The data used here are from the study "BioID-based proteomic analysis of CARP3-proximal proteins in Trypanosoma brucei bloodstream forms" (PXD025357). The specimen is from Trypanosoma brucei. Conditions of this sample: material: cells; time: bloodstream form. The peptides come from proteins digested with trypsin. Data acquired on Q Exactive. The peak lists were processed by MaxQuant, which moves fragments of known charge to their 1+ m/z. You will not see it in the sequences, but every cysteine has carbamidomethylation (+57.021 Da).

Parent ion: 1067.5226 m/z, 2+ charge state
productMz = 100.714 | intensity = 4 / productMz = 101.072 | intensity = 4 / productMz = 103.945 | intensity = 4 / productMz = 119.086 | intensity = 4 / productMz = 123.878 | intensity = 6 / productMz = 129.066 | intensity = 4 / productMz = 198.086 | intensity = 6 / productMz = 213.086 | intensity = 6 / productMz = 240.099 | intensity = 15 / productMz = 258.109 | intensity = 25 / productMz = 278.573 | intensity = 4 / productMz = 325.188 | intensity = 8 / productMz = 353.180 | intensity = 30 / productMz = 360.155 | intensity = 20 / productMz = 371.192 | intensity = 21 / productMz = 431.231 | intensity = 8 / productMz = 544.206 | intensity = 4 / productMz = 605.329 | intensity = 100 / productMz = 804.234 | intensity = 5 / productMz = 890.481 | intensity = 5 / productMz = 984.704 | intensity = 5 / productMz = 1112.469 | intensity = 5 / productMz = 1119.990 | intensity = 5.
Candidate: EQLLSANEETEWVPDFVK
Est. probability: 60%
Peak assignments:
mz,ion
605.329,y5
890.481,y7
258.109,b2
371.192,b3
240.099,b2-18
353.180,b3-18
213.086,int(PD)
360.155,int(PDF)
101.072,imm(Q)